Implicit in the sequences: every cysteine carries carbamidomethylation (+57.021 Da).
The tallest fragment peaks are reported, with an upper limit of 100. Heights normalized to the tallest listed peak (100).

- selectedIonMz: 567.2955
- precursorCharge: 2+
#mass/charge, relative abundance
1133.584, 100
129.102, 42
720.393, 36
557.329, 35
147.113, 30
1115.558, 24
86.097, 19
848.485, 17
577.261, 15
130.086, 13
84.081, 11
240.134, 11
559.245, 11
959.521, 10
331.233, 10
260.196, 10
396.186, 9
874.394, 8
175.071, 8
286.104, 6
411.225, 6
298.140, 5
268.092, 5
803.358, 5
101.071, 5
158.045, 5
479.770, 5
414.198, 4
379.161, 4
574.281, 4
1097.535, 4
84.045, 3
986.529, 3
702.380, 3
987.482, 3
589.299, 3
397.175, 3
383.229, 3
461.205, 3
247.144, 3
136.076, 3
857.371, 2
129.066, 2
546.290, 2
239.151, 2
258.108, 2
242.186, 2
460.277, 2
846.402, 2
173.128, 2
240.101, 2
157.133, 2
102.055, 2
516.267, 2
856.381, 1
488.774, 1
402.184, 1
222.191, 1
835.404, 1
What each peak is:
147.11,y1
260.20,y2
331.23,y3
460.28,y4
557.33,y5
720.39,y6
848.49,y7
488.77,y8 2+
158.05,b1
286.10,b2
414.20,b3
577.26,b4
803.36,b6
402.18,b6 2+
874.39,b7
987.48,b8
129.10,y1-H2O
130.09,y1-NH3
242.19,y2-H2O
702.38,y6-H2O
959.52,y8-NH3
479.77,y8-H2O 2+
268.09,b2-H2O
396.19,b3-H2O
397.18,b3-NH3
559.25,b4-H2O
856.38,b7-H2O
857.37,b7-NH3
258.11,a2
846.40,a7
1133.58,precursor
298.14,int PEA
411.23,int PEAI
461.21,int YPEA
84.05,imm. E-H2O
84.08,imm. K-NH3
86.10,imm. L/I
101.07,imm. Q
102.06,imm. E
136.08,imm. Y
First choice: (+27.99)-EQKYPEAIK [probable]
Mods: formylation on the N-terminus; Formula: C51H80N12O17; Calculated monoisotopic mass: 1132.5764 Da; Cleavages seen: 8 of 8; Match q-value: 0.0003; Observed mass: 1132.576 Da

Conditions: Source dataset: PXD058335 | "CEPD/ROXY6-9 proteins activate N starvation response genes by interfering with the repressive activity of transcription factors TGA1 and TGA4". The analysed material came from Arabidopsis thaliana. Recorded for this sample: strain: Col-0; material: root; treatment: biotin 150 µM, 1 h; extract: streptavidin pull-down of biotinylated proteins. Protein digestion was performed with trypsin. The mass spectrometer was Q Exactive HF. Where isotope peaks gave a fragment's charge, it was converted to its singly charged m/z.